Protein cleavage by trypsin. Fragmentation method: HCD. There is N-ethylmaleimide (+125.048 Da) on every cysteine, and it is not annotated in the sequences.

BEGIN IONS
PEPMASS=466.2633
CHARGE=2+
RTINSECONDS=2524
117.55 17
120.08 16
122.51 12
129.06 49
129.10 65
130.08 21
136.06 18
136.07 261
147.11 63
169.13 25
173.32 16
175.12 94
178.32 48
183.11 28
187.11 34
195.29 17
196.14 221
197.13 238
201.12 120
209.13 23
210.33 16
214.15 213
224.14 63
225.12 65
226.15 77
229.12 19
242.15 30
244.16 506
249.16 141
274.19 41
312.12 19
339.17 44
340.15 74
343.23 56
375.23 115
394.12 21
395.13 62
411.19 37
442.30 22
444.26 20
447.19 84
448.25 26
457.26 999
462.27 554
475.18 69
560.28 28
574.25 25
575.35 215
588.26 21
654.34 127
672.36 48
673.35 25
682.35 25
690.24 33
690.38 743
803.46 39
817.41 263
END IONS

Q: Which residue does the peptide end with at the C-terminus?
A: R (arginine).

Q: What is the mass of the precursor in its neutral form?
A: First m/z − 1.00728, then × 2: 930.512 Da.

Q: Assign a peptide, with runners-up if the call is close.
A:
1. QIDLSTVR	0.99

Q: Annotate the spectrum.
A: 175.12 (y(1)), 183.11 (internal-LS-H2O), 201.12 (internal-LS), 214.15 (a(2)), 224.14 (b(2)-H2O), 225.12 (b(2)-NH3), 229.12 (internal-ID), 242.15 (b(2)), 274.19 (y(2)), 339.17 (b(3)-H2O), 340.15 (b(3)-NH3), 375.23 (y(3)), 444.26 (y(4)-H2O), 457.26 (prec-H2O(2+)), 462.27 (y(4)), 575.35 (y(5)), 672.36 (y(6)-H2O), 673.35 (y(6)-NH3), 690.38 (y(6)), 803.46 (y(7))

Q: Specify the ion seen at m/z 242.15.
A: Peak at m/z 242.15, assigned b(2): the first 2 residues (QI), charge 1+.

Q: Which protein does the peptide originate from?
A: LSM2-LSM8 complex subunit LSM8 (LSM8, A0A061B9W7, Rhodotorula toruloides), residues 79 to 86.

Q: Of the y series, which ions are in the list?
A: y1, y2, y3, y4, y5, y6 and y7.

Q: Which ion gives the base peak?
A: Identity of m/z 457.26: prec-H2O(2+) - the whole peptide after loss of water.